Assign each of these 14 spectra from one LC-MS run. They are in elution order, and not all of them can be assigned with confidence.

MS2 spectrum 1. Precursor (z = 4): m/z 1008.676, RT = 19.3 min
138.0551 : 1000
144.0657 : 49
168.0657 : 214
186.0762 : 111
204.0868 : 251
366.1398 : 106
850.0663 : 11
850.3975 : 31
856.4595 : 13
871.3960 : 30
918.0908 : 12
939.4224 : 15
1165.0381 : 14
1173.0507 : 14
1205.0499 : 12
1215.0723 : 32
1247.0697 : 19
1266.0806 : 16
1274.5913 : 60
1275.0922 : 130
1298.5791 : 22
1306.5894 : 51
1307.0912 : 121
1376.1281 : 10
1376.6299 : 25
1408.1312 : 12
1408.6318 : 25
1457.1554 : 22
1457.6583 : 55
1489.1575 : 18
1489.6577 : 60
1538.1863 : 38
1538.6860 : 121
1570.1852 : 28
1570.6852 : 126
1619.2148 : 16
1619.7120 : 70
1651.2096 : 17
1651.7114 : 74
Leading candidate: no confident match

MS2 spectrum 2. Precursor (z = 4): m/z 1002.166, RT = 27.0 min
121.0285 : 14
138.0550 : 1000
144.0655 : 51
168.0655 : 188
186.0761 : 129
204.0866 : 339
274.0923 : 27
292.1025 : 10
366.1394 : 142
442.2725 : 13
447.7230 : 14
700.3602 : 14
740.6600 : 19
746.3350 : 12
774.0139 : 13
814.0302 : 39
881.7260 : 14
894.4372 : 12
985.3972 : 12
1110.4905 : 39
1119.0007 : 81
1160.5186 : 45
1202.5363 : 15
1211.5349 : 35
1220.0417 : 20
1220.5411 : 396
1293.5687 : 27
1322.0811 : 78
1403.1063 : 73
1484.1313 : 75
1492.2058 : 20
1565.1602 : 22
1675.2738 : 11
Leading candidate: [+304.2071]-HEEGHMLNC[+57.0215]TC[+57.0215]FGQGR, glycosylated (about 1769 Da of glycan, composition uncertain) (0.90)
Ions assigned: oxonium HexNAc fragment (138.06), Y1^2+ (1220.54), oxonium HexNAc (204.09), oxonium HexNAc-2H2O (168.07), oxonium HexHexNAc (366.14), oxonium HexNAc-H2O (186.08), Y0^2+ (1119.00), Y2^2+ (1322.08), Y4^2+ (1484.13), Y3^2+ (1403.11), oxonium HexNAc fragment (144.07), Y1^3+ (814.03), Y1+Fuc^2+ (1293.57), Y5^2+ (1565.16), b3 (700.36), b5^2+ (447.72), Y2^3+ (881.73), b1 (442.27), Y0^3+ (746.34), b5 (894.44), y8 (985.40)

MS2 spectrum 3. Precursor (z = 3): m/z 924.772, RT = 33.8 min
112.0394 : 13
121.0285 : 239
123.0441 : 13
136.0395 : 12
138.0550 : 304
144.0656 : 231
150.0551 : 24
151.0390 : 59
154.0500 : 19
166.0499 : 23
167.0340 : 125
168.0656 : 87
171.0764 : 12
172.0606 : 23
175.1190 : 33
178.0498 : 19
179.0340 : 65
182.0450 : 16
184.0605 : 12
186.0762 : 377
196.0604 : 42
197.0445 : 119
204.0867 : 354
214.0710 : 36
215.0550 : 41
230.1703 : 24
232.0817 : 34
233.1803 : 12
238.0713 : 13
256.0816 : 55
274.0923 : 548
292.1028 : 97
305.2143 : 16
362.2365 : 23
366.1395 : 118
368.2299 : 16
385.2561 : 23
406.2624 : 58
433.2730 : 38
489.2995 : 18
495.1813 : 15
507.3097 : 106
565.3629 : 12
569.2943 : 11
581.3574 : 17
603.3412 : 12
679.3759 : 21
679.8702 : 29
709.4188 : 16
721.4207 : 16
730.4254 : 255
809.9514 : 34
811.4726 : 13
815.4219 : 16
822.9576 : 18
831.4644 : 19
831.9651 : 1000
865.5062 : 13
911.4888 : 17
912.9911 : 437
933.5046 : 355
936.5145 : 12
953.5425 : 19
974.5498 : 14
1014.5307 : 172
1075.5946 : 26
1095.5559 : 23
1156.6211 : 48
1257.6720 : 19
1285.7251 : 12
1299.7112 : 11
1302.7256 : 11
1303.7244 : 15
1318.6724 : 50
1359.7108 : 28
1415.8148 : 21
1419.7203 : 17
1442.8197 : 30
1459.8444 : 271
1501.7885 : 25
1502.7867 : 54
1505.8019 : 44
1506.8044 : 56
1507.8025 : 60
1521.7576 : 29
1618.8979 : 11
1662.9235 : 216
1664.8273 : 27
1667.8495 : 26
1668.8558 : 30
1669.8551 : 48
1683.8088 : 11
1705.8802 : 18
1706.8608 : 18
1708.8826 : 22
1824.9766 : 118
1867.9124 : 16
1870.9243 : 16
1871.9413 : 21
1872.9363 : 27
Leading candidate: [+304.2071]-TTPPTTATPIR with O-linked sugar of composition HexNAc2Hex2NeuAc2 (+1312.455 Da) (unlocalised) (0.90)
Ions assigned: Y1^2+ (831.97), oxonium NeuAc-H2O (274.09), oxonium HexNAc-H2O (186.08), oxonium HexNAc (204.09), oxonium HexNAc fragment (138.06), Y0 (1459.84), Y0^2+ (730.43), oxonium HexNAc fragment (144.07), Y1 (1662.92), oxonium HexHexNAc (366.14), b2 (507.31), oxonium NeuAc (292.10), oxonium HexNAc-2H2O (168.07), b1 (406.26), y1 (175.12), b8 (1075.59), y3 (385.26), y9 (953.54), b2-H2O (489.30), intact tag (305.21), y3-NH3 (368.23), b7 (974.55), b10 (1285.73), y9-NH3 (936.51), int PPTTAT (569.29)

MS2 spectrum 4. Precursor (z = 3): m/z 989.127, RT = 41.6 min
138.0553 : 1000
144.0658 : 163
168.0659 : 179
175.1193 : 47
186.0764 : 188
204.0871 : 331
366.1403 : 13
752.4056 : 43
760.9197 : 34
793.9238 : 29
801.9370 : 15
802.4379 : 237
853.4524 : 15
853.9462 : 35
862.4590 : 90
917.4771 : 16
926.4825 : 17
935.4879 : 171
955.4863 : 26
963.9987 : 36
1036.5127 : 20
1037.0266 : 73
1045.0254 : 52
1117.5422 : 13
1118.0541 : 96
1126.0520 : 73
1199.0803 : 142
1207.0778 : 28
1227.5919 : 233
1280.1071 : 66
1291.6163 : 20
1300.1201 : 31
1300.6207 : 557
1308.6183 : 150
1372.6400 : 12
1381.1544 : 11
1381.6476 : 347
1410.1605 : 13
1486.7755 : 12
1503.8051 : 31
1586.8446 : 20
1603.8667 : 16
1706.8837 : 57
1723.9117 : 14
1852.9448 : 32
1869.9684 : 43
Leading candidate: unassigned

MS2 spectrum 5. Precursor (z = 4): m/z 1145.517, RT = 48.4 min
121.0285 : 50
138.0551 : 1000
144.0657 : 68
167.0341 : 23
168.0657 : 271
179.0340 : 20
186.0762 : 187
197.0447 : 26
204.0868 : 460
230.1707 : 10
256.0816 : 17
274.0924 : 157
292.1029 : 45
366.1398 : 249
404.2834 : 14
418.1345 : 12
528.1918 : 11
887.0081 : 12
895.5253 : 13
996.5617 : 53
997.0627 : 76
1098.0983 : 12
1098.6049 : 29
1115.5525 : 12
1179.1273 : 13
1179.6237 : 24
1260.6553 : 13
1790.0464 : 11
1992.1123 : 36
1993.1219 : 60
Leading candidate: unassigned

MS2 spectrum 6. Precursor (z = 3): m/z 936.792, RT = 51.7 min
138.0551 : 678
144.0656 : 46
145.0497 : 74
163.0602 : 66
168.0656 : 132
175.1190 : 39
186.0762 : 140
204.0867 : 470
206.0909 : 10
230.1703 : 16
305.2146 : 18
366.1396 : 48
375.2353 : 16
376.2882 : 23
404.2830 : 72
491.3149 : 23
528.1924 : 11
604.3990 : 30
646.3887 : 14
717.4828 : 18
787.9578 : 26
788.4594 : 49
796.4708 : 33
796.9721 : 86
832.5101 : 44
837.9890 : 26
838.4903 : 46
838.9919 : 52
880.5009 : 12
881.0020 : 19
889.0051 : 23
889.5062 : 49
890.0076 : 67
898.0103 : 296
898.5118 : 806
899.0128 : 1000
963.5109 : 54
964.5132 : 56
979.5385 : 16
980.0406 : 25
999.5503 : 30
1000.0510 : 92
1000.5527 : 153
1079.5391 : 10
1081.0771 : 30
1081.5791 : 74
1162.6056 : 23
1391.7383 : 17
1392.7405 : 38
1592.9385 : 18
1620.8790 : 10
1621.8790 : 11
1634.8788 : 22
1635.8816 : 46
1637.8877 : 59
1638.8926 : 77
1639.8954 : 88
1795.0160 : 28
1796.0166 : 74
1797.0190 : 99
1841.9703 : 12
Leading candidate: [+304.2071]-VSLLDN[+1216.4229]GTLTVR (0.90)
Ions assigned: oxonium HexNAc fragment (138.06), oxonium HexNAc (204.09), Y1^2+ (898.01), oxonium HexNAc-H2O (186.08), oxonium HexNAc-2H2O (168.07), b1 (404.28), oxonium HexHexNAc (366.14), oxonium HexNAc fragment (144.07), b5 (832.51), y1 (175.12), Y0^2+ (796.47), Y2^2+ (999.55), b3 (604.40), Y1 (1795.02), b2 (491.31), a1 (376.29), b4 (717.48), intact tag (305.21), y3 (375.24), y6 (646.39), oxonium Hex2HexNAc (528.19)

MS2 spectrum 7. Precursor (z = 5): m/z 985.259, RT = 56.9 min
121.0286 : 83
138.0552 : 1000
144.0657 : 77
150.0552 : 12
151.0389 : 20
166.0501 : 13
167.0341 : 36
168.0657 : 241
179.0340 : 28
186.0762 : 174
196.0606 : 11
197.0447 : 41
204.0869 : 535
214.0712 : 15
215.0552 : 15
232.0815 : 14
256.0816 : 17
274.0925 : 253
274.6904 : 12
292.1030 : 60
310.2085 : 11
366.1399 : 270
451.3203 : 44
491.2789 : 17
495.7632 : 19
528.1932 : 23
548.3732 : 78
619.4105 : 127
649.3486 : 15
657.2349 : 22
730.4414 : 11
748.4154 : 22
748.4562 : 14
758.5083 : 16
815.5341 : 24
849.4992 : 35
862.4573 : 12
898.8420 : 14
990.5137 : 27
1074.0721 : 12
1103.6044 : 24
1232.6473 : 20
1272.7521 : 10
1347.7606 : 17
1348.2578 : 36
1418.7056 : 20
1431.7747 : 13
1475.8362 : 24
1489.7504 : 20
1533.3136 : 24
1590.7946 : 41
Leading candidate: [+304.2071]-ADGTVNQIEGEATPVNLTEPAK[+304.2071], glycosylated (about 2060 Da of glycan, composition uncertain) (0.90)
Ions assigned: oxonium HexNAc fragment (138.06), oxonium HexNAc (204.09), oxonium HexHexNAc (366.14), oxonium NeuAc-H2O (274.09), oxonium HexNAc-2H2O (168.07), oxonium HexNAc-H2O (186.08), y3 (619.41), oxonium HexNAc fragment (144.07), oxonium NeuAc (292.10), y1 (451.32), b13 (1590.79), y5 (849.50), b7 (990.51), Y1^2+ (1533.31), b8 (1103.60), oxonium Hex2HexNAc (528.19), oxonium HexHexNAcNeuAc (657.23), b5 (748.42), b9 (1232.65), b12 (1489.75), b11 (1418.71), b2 (491.28), b4 (649.35), y4 (748.46), Y0^2+ (1431.77), b6 (862.46), y4-H2O (730.44), y3^2+ (310.21), y9 (1272.75)

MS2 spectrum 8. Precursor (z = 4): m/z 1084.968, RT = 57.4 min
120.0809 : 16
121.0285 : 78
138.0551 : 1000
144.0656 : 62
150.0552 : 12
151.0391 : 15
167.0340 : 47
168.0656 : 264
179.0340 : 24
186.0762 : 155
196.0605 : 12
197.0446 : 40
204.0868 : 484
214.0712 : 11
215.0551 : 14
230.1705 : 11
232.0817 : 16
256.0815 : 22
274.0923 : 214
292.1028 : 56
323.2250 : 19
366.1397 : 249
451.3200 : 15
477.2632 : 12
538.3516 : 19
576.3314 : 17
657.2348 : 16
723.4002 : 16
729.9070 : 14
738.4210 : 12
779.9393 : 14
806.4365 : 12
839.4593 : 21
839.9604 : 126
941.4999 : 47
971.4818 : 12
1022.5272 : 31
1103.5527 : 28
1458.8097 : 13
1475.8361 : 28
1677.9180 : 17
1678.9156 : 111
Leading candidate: [+304.2071]-DFVN[+2861.0001]ASSK[+304.2071] (0.90)
Ions assigned: oxonium HexNAc fragment (138.06), oxonium HexNAc (204.09), oxonium HexNAc-2H2O (168.07), oxonium HexHexNAc (366.14), oxonium NeuAc-H2O (274.09), oxonium HexNAc-H2O (186.08), Y1^2+ (839.96), Y1 (1678.92), oxonium HexNAc fragment (144.07), oxonium NeuAc (292.10), Y2^2+ (941.50), Y3^2+ (1022.53), Y4^2+ (1103.55), Y0 (1475.84), y2 (538.35), imm(F) (120.08), oxonium HexHexNAcNeuAc (657.23), y1 (451.32), Y0^2+ (738.42)

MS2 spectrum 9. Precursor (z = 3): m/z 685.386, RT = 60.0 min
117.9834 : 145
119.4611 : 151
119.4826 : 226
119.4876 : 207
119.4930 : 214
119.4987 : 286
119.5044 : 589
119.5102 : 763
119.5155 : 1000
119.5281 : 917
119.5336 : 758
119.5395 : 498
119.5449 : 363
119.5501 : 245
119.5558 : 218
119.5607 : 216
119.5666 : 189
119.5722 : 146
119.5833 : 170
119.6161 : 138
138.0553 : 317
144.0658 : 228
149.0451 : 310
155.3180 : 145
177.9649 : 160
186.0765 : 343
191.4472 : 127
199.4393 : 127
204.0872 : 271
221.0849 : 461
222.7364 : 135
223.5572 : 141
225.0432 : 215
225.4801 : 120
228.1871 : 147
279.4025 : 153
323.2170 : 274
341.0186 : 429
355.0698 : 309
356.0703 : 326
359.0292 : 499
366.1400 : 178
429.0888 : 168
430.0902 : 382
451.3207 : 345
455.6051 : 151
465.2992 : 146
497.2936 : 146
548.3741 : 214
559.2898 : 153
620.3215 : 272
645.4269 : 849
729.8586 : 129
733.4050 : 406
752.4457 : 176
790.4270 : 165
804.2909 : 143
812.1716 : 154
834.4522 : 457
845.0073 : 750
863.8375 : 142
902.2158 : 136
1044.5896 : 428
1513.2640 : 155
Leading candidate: [+304.2071]-DEAIT[+365.1322]PLPPK[+304.2071] (0.90)
Ions assigned: y3 (645.43), Y0^2+ (845.01), b5 (834.45), b7 (1044.59), b4 (733.41), y1 (451.32), oxonium HexNAc-H2O (186.08), oxonium HexNAc fragment (138.06), y3^2+ (323.22), b3 (620.32), oxonium HexNAc (204.09), oxonium HexNAc fragment (144.07), y2 (548.37), oxonium HexHexNAc (366.14)

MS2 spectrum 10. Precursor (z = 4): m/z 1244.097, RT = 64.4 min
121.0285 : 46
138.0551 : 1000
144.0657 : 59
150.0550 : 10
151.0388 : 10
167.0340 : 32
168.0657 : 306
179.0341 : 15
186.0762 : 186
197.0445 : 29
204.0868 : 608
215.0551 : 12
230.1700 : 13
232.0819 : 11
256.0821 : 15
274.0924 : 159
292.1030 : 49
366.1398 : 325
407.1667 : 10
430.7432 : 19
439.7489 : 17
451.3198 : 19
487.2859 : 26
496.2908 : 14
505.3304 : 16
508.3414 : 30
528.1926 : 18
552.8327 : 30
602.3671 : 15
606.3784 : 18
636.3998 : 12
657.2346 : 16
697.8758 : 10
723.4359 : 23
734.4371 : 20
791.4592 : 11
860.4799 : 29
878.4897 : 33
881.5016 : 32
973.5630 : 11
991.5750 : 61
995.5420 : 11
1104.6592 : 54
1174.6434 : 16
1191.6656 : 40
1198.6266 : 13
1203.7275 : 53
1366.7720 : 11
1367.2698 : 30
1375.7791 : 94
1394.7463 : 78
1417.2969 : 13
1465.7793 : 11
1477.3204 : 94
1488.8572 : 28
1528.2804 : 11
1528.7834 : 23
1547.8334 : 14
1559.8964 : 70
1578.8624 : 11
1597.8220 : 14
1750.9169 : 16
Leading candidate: [+304.2071]-SLTQGSLIVGDLAPVNGTSQGK[+304.2071], glycosylated (about 2223 Da of glycan, composition uncertain) (0.90)
Ions assigned: oxonium HexNAc fragment (138.06), oxonium HexNAc (204.09), oxonium HexHexNAc (366.14), oxonium HexNAc-2H2O (168.07), oxonium HexNAc-H2O (186.08), b11 (1375.78), Y1^2+ (1477.32), b13 (1559.90), b7 (991.58), oxonium HexNAc fragment (144.07), b8 (1104.66), b9 (1203.73), y9 (1191.67), b6 (878.49), y6 (881.50), y2 (508.34), b6-H2O (860.48), b12 (1488.86), y4 (723.44), b4 (734.44), y1 (451.32), b3 (606.38), oxonium Hex2HexNAc (528.19), y9-NH3 (1174.64), b2 (505.33), y13 (1547.83), y3 (636.40), y7 (995.54), Y2^2+ (1578.86), b5 (791.46), b7-H2O (973.56)

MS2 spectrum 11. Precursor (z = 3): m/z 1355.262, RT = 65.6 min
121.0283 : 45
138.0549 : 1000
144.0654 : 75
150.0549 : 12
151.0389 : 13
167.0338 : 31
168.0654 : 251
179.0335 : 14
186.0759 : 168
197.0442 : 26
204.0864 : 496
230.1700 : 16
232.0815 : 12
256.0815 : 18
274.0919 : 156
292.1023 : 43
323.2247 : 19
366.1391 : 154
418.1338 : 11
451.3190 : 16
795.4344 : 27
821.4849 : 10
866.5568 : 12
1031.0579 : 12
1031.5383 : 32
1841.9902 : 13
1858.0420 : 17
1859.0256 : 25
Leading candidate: unassigned

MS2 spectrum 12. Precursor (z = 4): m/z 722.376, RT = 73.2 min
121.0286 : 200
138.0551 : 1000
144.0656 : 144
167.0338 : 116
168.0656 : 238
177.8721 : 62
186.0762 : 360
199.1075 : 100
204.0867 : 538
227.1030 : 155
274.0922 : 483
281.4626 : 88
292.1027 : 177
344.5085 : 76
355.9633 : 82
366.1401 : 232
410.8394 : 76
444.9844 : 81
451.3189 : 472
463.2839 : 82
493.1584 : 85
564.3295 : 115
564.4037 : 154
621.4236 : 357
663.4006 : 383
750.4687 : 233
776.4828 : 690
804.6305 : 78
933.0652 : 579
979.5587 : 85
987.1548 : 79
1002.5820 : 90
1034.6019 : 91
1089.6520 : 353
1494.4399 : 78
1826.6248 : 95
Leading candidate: [+304.2071]-SATVIPEIEGIK[+304.2071] + O-linked sugar of composition HexNAc2Hex2NeuAc1 (+1021.360 Da) (site open) (0.90)
Ions assigned: oxonium HexNAc fragment (138.06), b5 (776.48), Y0^2+ (933.07), oxonium HexNAc (204.09), oxonium NeuAc-H2O (274.09), y1 (451.32), b4 (663.40), oxonium HexNAc-H2O (186.08), y3 (621.42), y7 (1089.65), oxonium HexNAc-2H2O (168.07), y4 (750.47), oxonium HexHexNAc (366.14), oxonium NeuAc (292.10), int PE (227.10), y2 (564.40), oxonium HexNAc fragment (144.07), b3 (564.33), int PE-CO (199.11), Y1^2+ (1034.60), b7 (1002.58), b2 (463.28)

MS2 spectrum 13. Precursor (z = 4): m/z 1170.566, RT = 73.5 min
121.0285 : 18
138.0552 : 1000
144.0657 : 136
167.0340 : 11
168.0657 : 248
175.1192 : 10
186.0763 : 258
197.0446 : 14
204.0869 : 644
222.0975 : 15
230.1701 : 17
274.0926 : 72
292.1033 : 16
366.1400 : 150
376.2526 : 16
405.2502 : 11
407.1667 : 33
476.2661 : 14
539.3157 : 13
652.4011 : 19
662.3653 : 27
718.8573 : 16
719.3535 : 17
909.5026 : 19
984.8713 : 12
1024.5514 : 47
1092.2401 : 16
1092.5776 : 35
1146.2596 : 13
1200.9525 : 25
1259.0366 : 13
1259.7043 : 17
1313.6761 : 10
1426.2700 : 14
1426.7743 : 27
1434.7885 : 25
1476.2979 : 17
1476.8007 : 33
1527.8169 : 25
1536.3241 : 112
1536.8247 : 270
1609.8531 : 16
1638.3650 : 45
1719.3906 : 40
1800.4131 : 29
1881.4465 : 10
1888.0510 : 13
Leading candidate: [+304.2071]-AYIQEFQEFSK[+304.2071]NISVMLGR with an N-glycan of about 1810 Da, composition not settled, taking the precursor as the M+1 isotope peak (0.90)
Ions assigned: oxonium HexNAc fragment (138.06), oxonium HexNAc (204.09), Y1^2+ M+1 (1536.82), oxonium HexNAc-H2O (186.08), oxonium HexNAc-2H2O (168.07), oxonium HexHexNAc (366.14), oxonium HexNAc fragment (144.07), Y1^2+ (1536.32), Y1^3+ (1024.55), Y2^3+ M+1 (1092.58), y6 (662.37), Y0^2+ (1434.79), b3 (652.40), b5 (909.50), Y2^3+ (1092.24), b1 (376.25), y4 (476.27), b2 (539.32), Y3^3+ (1146.26), b8 (1313.68), y1 (175.12)

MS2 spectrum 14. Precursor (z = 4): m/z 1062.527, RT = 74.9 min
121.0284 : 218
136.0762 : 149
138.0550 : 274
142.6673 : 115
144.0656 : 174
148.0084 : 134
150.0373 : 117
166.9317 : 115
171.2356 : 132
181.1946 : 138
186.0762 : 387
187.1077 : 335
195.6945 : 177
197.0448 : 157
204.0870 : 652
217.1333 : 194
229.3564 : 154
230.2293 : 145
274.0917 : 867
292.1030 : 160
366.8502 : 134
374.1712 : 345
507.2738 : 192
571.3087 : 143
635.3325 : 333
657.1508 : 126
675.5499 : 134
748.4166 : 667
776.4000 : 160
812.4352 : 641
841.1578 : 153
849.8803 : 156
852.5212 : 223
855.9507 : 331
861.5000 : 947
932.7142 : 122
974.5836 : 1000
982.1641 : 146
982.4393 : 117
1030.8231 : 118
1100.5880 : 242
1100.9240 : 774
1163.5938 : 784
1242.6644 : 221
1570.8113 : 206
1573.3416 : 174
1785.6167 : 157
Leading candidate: [+304.2071]-SDQLILPFELESPNVATSSDSGTRK[+304.2071] with O-linked sugar of composition HexNAc1Hex1NeuAc2 (+947.323 Da); the site is not settled (0.90)
Ions assigned: b6 (974.58), b5 (861.50), oxonium NeuAc-H2O (274.09), y19^2+ (1163.59), Y0^3+ M+1 (1100.92), b4 (748.42), oxonium HexNAc (204.09), y13^2+ (812.44), oxonium HexNAc-H2O (186.08), int PFE (374.17), b3 (635.33), y14^2+ (855.95), oxonium HexNAc fragment (138.06), Y0^3+ (1100.59), y5 (852.52), y9 (1242.66), b2 (507.27), oxonium HexNAc fragment (144.07), oxonium NeuAc (292.10), y8^2+ (571.31)

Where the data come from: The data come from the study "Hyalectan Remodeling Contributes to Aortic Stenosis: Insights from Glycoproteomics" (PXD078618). The sample was taken from Homo sapiens. Sample details: material: aortic valve leaflet; extract: guanidine HCl extract, glycopeptide enriched (HILIC-Z); multiplexed groups: control valve, noncalcified and calcified regions of diseased valve, pooled reference. The protein sample was treated with trypsin for digestion. Measured on Orbitrap Ascend (HCD).